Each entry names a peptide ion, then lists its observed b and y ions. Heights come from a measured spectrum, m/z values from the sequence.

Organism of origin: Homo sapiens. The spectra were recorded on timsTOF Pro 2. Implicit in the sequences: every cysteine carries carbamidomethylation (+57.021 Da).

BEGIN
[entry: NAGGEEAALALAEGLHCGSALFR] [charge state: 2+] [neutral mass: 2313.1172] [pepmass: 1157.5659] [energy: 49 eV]
|mass/charge|norm. int.|Annotation|
|-----|-----|-----|
|593.3406|0.81|y5|
|650.3621|1.00|y6|
|810.3927|0.97|y7|
|813.3737|0.19|b9|
|947.4516|0.33|y8|
|1117.5571|0.16|y10|
|1197.5746|0.39|b13|
|1246.5997|0.34|y11|
|1254.5961|0.31|b14|
|1317.6368|0.40|y12|
|1430.7209|0.16|y13|
|1501.7581|0.41|y14|
|1614.8420|0.14|y15|
|1685.8792|0.16|y16|
END

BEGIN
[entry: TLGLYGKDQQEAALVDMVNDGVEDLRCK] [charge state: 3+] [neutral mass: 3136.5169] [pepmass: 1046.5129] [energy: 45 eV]
|mass/charge|norm. int.|Annotation|
|-----|-----|-----|
|272.1605|0.18|b3|
|385.2445|0.24|b4|
|463.2446|0.24|y3|
|488.7477|0.23|y8++|
|488.7585|1.00|b9++|
|548.3079|0.41|b5|
|552.7878|0.30|b10++|
|576.3286|0.47|y4|
|603.2826|0.36|y10++|
|617.3091|0.47|b11++|
|652.8168|0.34|y11++|
|652.8277|0.31|b12++|
|688.3463|0.21|b13++|
|691.3556|0.37|y5|
|733.4243|0.08|b7|
|744.8883|0.43|b14++|
|775.8505|0.65|y13++|
|794.4225|0.19|b15++|
|820.3982|0.20|y6|
|825.3847|0.09|y14++|
|848.4512|0.18|b8|
|851.9360|0.30|b16++|
|919.4666|0.22|y7|
|976.4880|0.15|y8|
|976.5098|0.30|b9|
|1081.5144|0.16|y19++|
|1081.5254|0.45|b20++|
|1203.0573|0.07|y21++|
|1205.5579|0.34|y10|
|1233.6110|0.21|b11|
|1267.1047|0.27|y22++|
|1295.6155|0.32|y23++|
|1304.6263|0.19|y11|
|1304.6481|0.34|b12|
|1375.6852|0.09|b13|
|1377.1471|0.07|y24++|
|1416.1976|0.16|b26++|
|1488.7693|0.19|b14|
|1550.6937|0.15|y13|
END

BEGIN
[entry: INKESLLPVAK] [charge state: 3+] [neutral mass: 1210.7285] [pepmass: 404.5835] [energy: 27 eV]
|mass/charge|norm. int.|Annotation|
|-----|-----|-----|
|414.2711|0.66|y4|
|485.2718|0.47|b4|
|527.3552|0.29|y5|
|572.3038|1.00|b5|
|685.3879|0.15|b6|
|727.4713|0.15|y7|
END

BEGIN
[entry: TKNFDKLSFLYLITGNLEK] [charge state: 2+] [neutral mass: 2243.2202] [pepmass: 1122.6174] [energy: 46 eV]
|mass/charge|norm. int.|Annotation|
|-----|-----|-----|
|503.2824|0.16|y4|
|606.2882|0.62|b5|
|661.3515|0.32|y6|
|734.3832|1.00|b6|
|774.4356|0.43|y7|
|847.4672|0.89|b7|
|887.5197|0.66|y8|
|1050.5830|0.35|y9|
|1163.6670|0.14|y10|
|1357.7151|0.31|b11|
|1510.8516|0.54|y13|
|1684.9309|0.69|b14|
END

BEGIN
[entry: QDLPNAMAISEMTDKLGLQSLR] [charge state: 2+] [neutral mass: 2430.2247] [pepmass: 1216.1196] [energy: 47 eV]
|mass/charge|norm. int.|Annotation|
|-----|-----|-----|
|616.3777|0.22|y5|
|639.3097|0.20|b6|
|673.3992|0.90|y6|
|770.3502|0.63|b7|
|954.4713|0.65|b9|
|1477.7679|1.00|y13|
END

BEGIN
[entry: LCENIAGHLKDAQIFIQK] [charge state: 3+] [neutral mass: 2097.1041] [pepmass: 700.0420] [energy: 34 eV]
|mass/charge|norm. int.|Annotation|
|-----|-----|-----|
|274.1220|0.67|b2|
|388.2554|0.72|y3|
|403.1646|1.00|b3|
|517.2075|0.33|b4|
|535.3239|0.43|y4|
|630.2916|0.99|b5|
|648.4079|0.30|y5|
|670.8879|0.65|y11++|
|699.3986|0.51|y12++|
|734.9172|0.66|y13++|
|791.4592|0.38|y14++|
|847.5036|0.12|y7|
|848.4807|0.31|y15++|
|855.9352|0.94|b15++|
|913.0020|0.55|y16++|
|962.5306|0.33|y8|
|976.5065|0.29|b17++|
|993.0173|0.45|y17++|
|1090.6255|0.12|y9|
|1203.7096|0.12|y10|
|1468.8270|0.29|y13|
END

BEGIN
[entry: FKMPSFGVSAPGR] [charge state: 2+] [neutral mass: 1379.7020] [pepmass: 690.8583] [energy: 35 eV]
|mass/charge|norm. int.|Annotation|
|-----|-----|-----|
|276.1707|0.57|b2|
|329.1932|0.57|y3|
|407.2112|0.54|b3|
|487.2623|0.28|y5|
|586.3307|0.57|y6|
|591.2960|0.11|b5|
|790.4206|0.41|y8|
|877.4526|0.53|y9|
|974.5054|0.83|y10|
|1105.5459|1.00|y11|
END

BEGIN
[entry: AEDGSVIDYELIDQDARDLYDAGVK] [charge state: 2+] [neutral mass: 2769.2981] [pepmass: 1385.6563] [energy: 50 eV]
|mass/charge|norm. int.|Annotation|
|-----|-----|-----|
|765.4141|0.26|y7|
|1079.4528|0.93|b10|
|1192.5369|0.26|b11|
|1350.6648|1.00|y12|
|1420.6478|0.24|b13|
END

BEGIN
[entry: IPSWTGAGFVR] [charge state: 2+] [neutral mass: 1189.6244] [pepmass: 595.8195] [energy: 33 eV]
|mass/charge|norm. int.|Annotation|
|-----|-----|-----|
|298.1761|0.30|b3|
|478.2773|0.16|y4|
|549.3143|0.15|y5|
|606.3358|0.55|y6|
|707.3835|1.00|y7|
|893.4628|0.08|y8|
|980.4948|0.40|y9|
|1077.5476|0.32|y10|
END

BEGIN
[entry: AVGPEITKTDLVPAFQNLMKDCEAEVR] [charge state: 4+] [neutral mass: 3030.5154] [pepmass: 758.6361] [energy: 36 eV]
|mass/charge|norm. int.|Annotation|
|-----|-----|-----|
|274.1874|0.39|y2|
|403.2299|0.21|y3|
|454.2296|0.12|b5|
|474.2671|0.50|y4|
|503.7347|0.51|y8++|
|506.7691|0.22|b10++|
|563.3112|0.50|b11++|
|567.3137|0.10|b6|
|569.2550|0.22|y9++|
|682.8185|0.36|y11++|
|746.8478|0.09|y12++|
|763.3403|0.40|y6|
|820.3820|0.27|y13++|
|834.4538|0.35|b16++|
|855.9005|0.88|y14++|
|878.3672|0.21|y7|
|904.4269|0.65|y15++|
|953.9611|1.00|y16++|
|1006.4622|0.09|y8|
|1012.5309|0.62|b10|
|1013.5375|0.31|b19++|
|1125.6150|0.11|b11|
|1137.5027|0.69|y9|
|1224.6835|0.21|b12|
|1250.5868|0.24|y10|
END

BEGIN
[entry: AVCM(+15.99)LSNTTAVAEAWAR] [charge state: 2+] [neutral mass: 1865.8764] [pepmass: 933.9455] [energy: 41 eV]
|mass/charge|norm. int.|Annotation|
|-----|-----|-----|
|246.1561|0.38|y2|
|331.1435|0.25|b3|
|432.2354|0.55|y3|
|478.1789|0.92|b4|
|503.2725|0.71|y4|
|591.2629|0.80|b5|
|632.3151|0.60|y5|
|678.2949|0.85|b6|
|703.3522|0.47|y6|
|792.3379|0.44|b7|
|802.4206|0.25|y7|
|873.4577|0.49|y8|
|893.3856|0.42|b8|
|974.5054|0.99|y9|
|994.4332|0.13|b9|
|1065.4703|0.37|b10|
|1075.5531|0.79|y10|
|1164.5388|0.62|b11|
|1189.5961|0.33|y11|
|1235.5759|0.12|b12|
|1276.6281|1.00|y12|
|1364.6184|0.58|b13|
|1389.7122|0.37|y13|
|1536.7476|0.80|y14|
|1621.7349|0.29|b15|
END